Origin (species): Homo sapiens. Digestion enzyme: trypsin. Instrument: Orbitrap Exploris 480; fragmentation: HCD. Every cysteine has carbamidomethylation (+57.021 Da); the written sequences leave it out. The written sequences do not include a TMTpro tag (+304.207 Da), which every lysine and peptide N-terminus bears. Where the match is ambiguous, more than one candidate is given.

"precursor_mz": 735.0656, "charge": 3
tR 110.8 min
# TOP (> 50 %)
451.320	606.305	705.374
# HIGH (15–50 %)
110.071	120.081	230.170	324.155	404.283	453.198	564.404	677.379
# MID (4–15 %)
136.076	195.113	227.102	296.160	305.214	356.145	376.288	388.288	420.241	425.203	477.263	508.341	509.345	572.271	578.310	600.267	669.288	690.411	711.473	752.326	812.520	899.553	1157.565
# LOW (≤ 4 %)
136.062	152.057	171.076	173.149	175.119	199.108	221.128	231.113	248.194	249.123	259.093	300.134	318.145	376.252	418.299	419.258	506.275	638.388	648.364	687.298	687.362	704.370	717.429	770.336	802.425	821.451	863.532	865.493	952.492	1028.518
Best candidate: DGEVPPEEFSTFIK
Probability correct: 0.99
Formula: C89[13C]14H157N17[15N]4O31 | Error: +2.0 ppm | Share of listed intensity explained: 72% | Bond coverage: 12 of 13 | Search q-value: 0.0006
Assigned peaks:
- 705.374: b4+
- 606.305: b3+
- 451.320: y1+
- 120.081: imm F
- 453.198: int(PPEE)
- 564.404: y2+
- 324.155: int(PPE)
- 677.379: a4+
- 305.214: tag ion
- 711.473: y3+
- 578.310: a3+
- 356.145: int(PEE)
- 227.102: int(PE)
- 420.241: b1+
- 195.113: int(PP)
- 600.267: int(PPEEF)
- 812.520: y4+
- 1157.565: b8+
- 477.263: b2+
- 899.553: y5+
- 221.128: int(TF-CO)
- 249.123: int(TF)
- 802.425: b5+
- 199.108: int(PE-CO)
- 687.362: b4-H2O+
- 1028.518: b7+
- 231.113: int(TF-H2O)
- 687.298: int(PPEEFS)
- 259.093: int(EE)